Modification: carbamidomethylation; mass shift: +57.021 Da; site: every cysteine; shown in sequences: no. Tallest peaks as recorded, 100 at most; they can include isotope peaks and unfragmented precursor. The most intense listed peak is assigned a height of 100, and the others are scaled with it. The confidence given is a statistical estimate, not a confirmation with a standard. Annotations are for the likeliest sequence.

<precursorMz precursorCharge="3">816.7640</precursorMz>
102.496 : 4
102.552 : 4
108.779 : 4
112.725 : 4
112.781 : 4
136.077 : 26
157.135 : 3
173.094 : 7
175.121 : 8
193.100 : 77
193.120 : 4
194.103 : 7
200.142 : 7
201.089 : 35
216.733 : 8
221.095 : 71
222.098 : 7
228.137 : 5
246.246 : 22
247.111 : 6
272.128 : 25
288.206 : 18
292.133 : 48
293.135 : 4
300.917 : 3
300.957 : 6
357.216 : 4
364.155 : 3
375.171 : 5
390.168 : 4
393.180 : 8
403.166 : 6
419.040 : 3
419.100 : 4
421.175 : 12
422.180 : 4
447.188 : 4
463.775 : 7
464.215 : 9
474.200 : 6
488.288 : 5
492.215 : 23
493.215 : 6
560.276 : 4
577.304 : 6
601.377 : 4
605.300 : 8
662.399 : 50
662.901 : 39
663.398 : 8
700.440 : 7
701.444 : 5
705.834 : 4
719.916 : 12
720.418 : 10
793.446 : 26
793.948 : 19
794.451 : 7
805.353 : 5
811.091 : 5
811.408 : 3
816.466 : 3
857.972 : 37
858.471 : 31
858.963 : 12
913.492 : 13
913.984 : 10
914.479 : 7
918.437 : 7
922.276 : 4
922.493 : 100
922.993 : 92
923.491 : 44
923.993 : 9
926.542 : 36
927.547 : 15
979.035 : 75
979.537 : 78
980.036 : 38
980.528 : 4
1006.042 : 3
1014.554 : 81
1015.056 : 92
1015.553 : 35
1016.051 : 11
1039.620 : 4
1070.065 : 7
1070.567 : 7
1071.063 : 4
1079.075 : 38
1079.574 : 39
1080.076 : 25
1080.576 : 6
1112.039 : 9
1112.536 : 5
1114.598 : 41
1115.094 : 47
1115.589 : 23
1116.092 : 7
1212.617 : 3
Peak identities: 175.121 = y1 +R, 288.206 = y2 +L, 488.288 = y4 +AE, 601.377 = y5 +L, 700.440 = y6 +V, 926.542 = y8 +PE, 463.775 = y8++, 1039.620 = y9 +L, 662.399 = y11++ +QR, 719.916 = y12++ +D, 793.446 = y13++ +F, 857.972 = y14++ +E, 922.493 = y15++ +E, 979.035 = y16++ +I, 1014.554 = y17++ +A, 1079.075 = y18++ +E, 1114.598 = y19++ +A, 221.095 = b2 +GY, 292.133 = b3 +A, 421.175 = b4 +E, 492.215 = b5 +A, 605.300 = b6 +I, 913.492 = y15-H2O++, 1006.042 = y17-NH3++, 1070.065 = y18-H2O++, 403.166 = b4-H2O, 474.200 = b5-H2O, 193.100 = a2, 393.180 = a4, 577.304 = a6, 811.091 = p-NH3+++, 173.094 = internal AE-CO, 201.089 = internal AE, 272.128 = internal AEA, 364.155 = internal YAE, 136.077 = immonium Y, 194.103 = a2 M+1, 222.098 = b2 M+1, 293.135 = b3 M+1, 422.180 = b4 M+1, 493.215 = b5 M+1, 662.901 = y11++ M+1, 663.398 = y11++ M+2, 701.444 = y6 M+1, 720.418 = y12++ M+1, 793.948 = y13++ M+1, 794.451 = y13++ M+2, 858.471 = y14++ M+1, 922.993 = y15++ M+1, 923.491 = y15++ M+2, 923.993 = y15++ M+3, 927.547 = y8 M+1, 979.537 = y16++ M+1, 980.036 = y16++ M+2, 1015.056 = y17++ M+1, 1015.553 = y17++ M+2, 1016.051 = y17++ M+3, 1070.567 = y18-H2O++ M+1, 1071.063 = y18-H2O++ M+2, 1079.574 = y18++ M+1, 1080.076 = y18++ M+2, 1080.576 = y18++ M+3, 1115.094 = y19++ M+1, 1115.589 = y19++ M+2, 1116.092 = y19++ M+3
Proposed peptide: GYAEAIEEFDQRLPEVLAELR [99%]
Formula: C109H170N28O36; Monoisotopic mass: 2447.2333 Da; Intensity explained: 89%; Bonds covered: 16 of 20; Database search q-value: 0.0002; Protein's organism: Carnobacterium maltaromaticum; Precursor neutral mass: 2447.270 Da; Order not shown by the fragments: G1-Y2, Q11-R12, P14-E15, A18-E19

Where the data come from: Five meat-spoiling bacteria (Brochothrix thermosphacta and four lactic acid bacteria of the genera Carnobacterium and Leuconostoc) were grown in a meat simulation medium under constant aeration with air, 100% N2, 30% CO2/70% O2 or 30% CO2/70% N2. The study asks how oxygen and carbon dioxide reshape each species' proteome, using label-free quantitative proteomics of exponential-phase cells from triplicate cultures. Experimental condition: material: bacterial cells; medium: meat simulation medium; time: exponential growth phase. Protease for the digest: trypsin. MS/MS on Q Exactive HF-X, fragmentation by HCD.